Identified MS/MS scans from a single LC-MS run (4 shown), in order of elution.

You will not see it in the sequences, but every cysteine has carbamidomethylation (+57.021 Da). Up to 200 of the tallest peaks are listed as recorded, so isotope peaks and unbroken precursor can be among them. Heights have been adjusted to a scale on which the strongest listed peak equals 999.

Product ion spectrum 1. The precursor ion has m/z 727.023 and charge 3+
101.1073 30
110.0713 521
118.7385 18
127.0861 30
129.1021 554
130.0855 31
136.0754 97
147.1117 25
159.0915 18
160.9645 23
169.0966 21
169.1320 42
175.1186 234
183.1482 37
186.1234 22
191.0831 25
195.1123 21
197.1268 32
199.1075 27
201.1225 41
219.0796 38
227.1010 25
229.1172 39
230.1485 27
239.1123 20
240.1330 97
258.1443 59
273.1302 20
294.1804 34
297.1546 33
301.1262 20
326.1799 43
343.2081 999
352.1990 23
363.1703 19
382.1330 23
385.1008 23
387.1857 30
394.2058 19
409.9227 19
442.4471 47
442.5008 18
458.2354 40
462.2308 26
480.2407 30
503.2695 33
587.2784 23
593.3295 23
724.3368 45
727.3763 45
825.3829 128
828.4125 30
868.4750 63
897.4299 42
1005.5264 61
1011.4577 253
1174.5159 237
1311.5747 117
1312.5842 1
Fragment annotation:
mz,ion
175.1186,y1 +R
343.2081,y3 +PA
458.2354,y4 +D
587.2784,y5 +E
724.3368,y6 +H
825.3829,y7 +T
1011.4577,y8 +W
1174.5159,y9 +Y
1311.5747,y10 +H
258.1443,b2 +KE
387.1857,b3 +E
868.4750,b8
1005.5264,b9 +H
503.2695,b9(2+)
326.1799,y3-NH3
240.1330,b2-H2O
101.1073,a1
230.1485,a2
169.0966,int. PA
239.1123,int. TH
301.1262,int. HY
352.1990,int. TLH
382.1330,int. HED
110.0713,imm(H)
136.0754,imm(Y)
159.0915,imm(W)
1312.5842,y10 isotope
What it could be:
- KEEGPITLHYWTHEDPAR	99%
Modified residues: none | Calculated mass: 2178.0494 Da | Bonds covered: 11 of 17

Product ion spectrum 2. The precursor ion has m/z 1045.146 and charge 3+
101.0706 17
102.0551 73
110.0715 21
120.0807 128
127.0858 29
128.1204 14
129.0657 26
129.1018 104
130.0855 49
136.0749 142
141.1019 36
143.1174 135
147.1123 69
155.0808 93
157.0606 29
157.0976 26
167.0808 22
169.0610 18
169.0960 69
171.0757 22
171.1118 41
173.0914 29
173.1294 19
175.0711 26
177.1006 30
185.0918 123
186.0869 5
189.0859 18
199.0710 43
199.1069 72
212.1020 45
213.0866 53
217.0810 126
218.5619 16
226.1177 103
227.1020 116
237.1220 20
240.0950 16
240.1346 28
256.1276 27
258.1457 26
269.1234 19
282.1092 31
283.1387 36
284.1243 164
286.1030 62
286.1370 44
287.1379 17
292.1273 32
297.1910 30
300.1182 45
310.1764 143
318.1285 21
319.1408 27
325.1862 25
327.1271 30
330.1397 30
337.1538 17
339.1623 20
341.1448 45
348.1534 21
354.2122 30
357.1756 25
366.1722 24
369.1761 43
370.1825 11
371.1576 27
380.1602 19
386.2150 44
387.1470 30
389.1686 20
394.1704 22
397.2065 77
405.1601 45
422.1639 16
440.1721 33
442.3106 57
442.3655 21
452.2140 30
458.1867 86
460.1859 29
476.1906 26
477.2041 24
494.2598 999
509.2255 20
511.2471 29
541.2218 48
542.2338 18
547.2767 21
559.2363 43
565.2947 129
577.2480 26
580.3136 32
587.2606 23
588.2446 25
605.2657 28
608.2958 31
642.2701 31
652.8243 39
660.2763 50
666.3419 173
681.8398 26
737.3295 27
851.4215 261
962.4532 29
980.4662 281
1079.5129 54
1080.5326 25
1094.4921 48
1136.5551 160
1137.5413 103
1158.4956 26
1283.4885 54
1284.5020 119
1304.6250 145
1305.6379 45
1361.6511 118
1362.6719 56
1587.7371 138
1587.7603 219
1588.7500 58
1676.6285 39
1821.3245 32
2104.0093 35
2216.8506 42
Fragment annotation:
mz,ion
147.1123,y1 +K
310.1764,y2 +Y
397.2065,y3 +S
199.1069,y3(2+)
494.2598,y4 +P
565.2947,y5 +A
666.3419,y6 +T
851.4215,y8 +GQ
980.4662,y9 +E
1136.5551,y11 +GV
652.8243,y13(2+) +PA
1361.6511,y14 +G
1587.7603,y16 +PE
175.0711,b2 +SS
405.1601,b4 +ET
577.2480,b6 +AT
129.1018,y1-H2O
130.0855,y1-NH3
962.4532,y9-H2O
157.0606,b2-H2O
286.1030,b3-H2O
387.1470,b4-H2O
458.1867,b5-H2O
559.2363,b6-H2O
660.2763,b7-H2O
127.0858,int. GP-CO
129.0657,int. AG
141.1019,int. PA-CO
155.0808,int. GP
157.0976,int. GV
167.0808,int. PS-H2O
169.0960,int. PA
173.0914,int. TA
185.0918,int. PS
186.0869,int. QG
189.0859,int. SE-CO
199.0710,int. SE-H2O
212.1020,int. NP
217.0810,int. SE
226.1177,int. GPA
227.1020,int. PE
256.1276,int. APS
283.1387,int. GPAG
284.1243,int. PEG
286.1370,int. GVE
292.1273,int. YQ
300.1182,int. SET-H2O
318.1285,int. SET
319.1408,int. GFN
325.1862,int. PAGV
341.1448,int. NPE
348.1534,int. PSY
357.1756,int. AGVE
452.2140,int. PEGPA
511.2471,int. PAGVEG
101.0706,imm(Q)
102.0551,imm(E)
120.0807,imm(F)
136.0749,imm(Y)
287.1379,int. GVE isotope
1588.7500,y16 isotope
What it could be:
- SSETATTTYQGTGFNPEGPAGVEGQTAPSYK	99%
Modified residues: none | Calculated mass: 3132.4160 Da | Bonds covered: 15 of 30

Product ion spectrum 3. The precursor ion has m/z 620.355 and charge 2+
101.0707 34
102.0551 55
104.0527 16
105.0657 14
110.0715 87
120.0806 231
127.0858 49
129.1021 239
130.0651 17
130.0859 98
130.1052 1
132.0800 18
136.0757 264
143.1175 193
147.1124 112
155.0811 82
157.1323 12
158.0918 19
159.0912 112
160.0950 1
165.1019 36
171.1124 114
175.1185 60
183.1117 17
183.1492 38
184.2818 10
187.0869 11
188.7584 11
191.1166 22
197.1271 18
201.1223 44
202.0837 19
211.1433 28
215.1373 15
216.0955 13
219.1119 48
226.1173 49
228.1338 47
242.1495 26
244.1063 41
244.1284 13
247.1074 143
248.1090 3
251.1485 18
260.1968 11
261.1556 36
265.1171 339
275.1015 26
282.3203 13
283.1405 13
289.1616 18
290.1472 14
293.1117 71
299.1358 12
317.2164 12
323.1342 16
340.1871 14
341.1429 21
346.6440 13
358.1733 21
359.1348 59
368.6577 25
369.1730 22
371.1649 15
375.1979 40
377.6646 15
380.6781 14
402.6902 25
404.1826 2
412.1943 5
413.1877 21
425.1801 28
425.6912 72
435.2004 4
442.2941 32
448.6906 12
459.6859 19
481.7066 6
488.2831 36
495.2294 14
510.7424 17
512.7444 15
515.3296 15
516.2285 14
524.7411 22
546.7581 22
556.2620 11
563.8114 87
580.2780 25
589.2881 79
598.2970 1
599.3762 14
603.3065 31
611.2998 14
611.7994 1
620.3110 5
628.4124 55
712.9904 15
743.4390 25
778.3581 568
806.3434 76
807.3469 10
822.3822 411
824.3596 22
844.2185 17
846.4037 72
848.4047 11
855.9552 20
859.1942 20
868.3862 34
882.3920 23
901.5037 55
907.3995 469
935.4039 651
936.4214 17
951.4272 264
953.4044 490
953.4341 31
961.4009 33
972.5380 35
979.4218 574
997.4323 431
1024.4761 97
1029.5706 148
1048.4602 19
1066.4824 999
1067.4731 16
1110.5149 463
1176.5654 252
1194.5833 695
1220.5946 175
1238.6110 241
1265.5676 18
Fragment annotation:
mz,ion
175.1185,y1 +R
289.1616,y2 +N
515.3296,y4 +LI
628.4124,y5 +I
743.4390,y6 +D
901.5037,y8 +GT
972.5380,y9 +A
1029.5706,y10 +G
563.8114,y11(2+) +P
211.1433,b2 +IP
158.0918,y1-NH3
183.1492,a2
What it could be:
- IPGAGTDILINR	90%
Modified residues: none | Calculated mass: 1238.6983 Da | Bonds covered: 9 of 11
Probable second peptide in the scan: EYVGWDLNNK, 2+, precursor 619.30. Ions: y1 147.1124, y2 261.1556, b2 293.1117, y3 375.1979, y4 488.2831, y5 603.3065, y7 846.4037

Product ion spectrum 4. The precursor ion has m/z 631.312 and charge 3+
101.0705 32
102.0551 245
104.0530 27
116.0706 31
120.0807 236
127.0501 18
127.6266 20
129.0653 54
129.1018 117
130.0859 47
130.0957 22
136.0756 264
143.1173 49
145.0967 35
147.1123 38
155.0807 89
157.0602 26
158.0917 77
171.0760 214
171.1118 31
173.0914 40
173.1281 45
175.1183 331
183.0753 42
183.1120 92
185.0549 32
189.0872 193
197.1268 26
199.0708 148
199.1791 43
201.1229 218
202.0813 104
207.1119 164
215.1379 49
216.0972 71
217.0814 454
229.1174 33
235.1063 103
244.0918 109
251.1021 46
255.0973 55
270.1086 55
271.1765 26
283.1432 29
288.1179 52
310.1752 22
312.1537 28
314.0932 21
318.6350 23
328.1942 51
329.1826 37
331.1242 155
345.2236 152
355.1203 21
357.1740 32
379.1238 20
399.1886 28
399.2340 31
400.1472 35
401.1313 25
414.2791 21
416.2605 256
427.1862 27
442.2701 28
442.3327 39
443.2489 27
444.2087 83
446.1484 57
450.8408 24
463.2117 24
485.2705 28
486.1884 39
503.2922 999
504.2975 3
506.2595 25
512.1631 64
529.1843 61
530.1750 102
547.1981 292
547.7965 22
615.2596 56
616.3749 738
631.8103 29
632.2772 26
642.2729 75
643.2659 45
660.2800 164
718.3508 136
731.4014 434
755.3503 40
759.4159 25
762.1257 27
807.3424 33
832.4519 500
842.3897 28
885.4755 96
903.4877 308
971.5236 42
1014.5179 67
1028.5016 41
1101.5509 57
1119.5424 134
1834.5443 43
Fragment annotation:
mz,ion
175.1183,y1 +R
345.2236,y3 +GI
416.2605,y4 +A
503.2922,y5 +S
616.3749,y6 +I
731.4014,y7 +D
832.4519,y8 +T
903.4877,y9 +A
217.0814,b2 +TD
547.1981,b5 +SNE
660.2800,b6 +I
158.0917,y1-NH3
271.1765,y2-NH3
328.1942,y3-NH3
399.2340,y4-NH3
885.4755,y9-H2O
1014.5179,y10-H2O
1101.5509,y11-H2O
199.0708,b2-H2O
400.1472,b4-H2O
401.1313,b4-NH3
529.1843,b5-H2O
530.1750,b5-NH3
642.2729,b6-H2O
755.3503,b7-H2O
842.3897,b8-H2O
189.0872,a2
101.0705,int. AG-CO
129.0653,int. AG
143.1173,int. GI-CO
145.0967,int. AT-CO
155.0807,int. AT-H2O
171.1118,int. GI
173.0914,int. AT
173.1281,int. LS-CO
183.1120,int. LS-H2O
201.1229,int. LS
202.0813,int. SN
216.0972,int. SAG
229.1174,int. DI
244.0918,int. NE
270.1086,int. SEA-H2O
288.1179,int. SEA
329.1826,int. ISAG
331.1242,int. SNE
357.1740,int. NEI
443.2489,int. EILS
444.2087,int. SNEI
446.1484,int. DSNE
102.0551,imm(E)
504.2975,y5 isotope
What it could be:
- TDSNEILSEATDISAGIR	99%
Modified residues: none | Calculated mass: 1890.9171 Da | Bonds covered: 11 of 17

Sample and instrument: Cell pellets lysed in SDS/DTT with heating and sonication, FASP digestion with trypsin, desalted; nanoLC on a 50 cm C18 column with a 90 min gradient; Q Exactive data-dependent top-10 HCD. The sample: material: cell pellet. The proteins had been digested by trypsin. Instrument | Q Exactive.